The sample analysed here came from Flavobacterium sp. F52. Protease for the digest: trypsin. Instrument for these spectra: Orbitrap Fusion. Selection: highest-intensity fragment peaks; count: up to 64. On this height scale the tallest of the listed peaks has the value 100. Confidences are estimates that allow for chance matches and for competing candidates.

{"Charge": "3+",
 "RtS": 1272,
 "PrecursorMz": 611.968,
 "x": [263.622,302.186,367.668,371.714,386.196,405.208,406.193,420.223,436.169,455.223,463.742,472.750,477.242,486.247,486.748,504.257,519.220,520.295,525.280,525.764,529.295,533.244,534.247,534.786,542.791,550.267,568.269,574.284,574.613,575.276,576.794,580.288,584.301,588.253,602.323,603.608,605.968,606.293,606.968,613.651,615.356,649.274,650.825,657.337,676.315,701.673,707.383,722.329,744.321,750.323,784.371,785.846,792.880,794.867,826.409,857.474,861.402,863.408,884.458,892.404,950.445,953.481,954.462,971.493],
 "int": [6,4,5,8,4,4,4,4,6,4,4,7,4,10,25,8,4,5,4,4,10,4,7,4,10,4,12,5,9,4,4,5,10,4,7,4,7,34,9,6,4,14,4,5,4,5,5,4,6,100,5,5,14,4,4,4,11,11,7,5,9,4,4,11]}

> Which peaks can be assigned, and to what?
405.21 [y3]; 534.25 [y4]; 649.27 [y5]; 750.32 [y6]; 863.41 [y7]; 950.45 [y8]; 657.34 [b5]; 884.46 [b7]; 971.49 [b8]; 486.25 [b8++]; 542.79 [b9++]; 650.83 [b11++]; 580.29 [y10-H2O++]; 477.24 [b4-NH3]; 953.48 [b8-H2O]; 954.46 [b8-NH3]; 584.30 [b10-H2O++]; 605.97 [prec-H2O+++]; 606.29 [prec-NH3+++]

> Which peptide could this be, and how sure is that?
#1 LHDKYLNSITDETER, near certain

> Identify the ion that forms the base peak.
m/z 750.323: y6, the last 6 residues (TDETER), charge 1+.

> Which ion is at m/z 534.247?
The signal at m/z 534.247 corresponds to y4, namely the last 4 residues (ETER), charge 1+.